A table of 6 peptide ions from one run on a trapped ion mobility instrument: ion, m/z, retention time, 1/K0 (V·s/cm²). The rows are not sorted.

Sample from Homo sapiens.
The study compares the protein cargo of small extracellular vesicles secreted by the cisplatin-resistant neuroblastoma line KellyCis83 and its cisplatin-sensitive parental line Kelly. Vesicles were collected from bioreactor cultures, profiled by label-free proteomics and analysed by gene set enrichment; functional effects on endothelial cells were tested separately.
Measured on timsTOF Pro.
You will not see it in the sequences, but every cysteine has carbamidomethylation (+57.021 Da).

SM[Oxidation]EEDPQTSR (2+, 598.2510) RT 8.0 min; 1/K0 = 0.869
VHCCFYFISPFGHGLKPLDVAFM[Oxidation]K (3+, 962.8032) RT 45.9 min; 1/K0 = 1.036
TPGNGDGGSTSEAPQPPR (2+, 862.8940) RT 13.1 min; 1/K0 = 1.031
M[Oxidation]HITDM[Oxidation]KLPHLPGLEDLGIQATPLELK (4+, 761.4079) RT 45.8 min; 1/K0 = 1.010
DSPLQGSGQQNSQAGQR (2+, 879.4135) RT 11.8 min; 1/K0 = 1.050
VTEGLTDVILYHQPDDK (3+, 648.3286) RT 34.7 min; 1/K0 = 0.886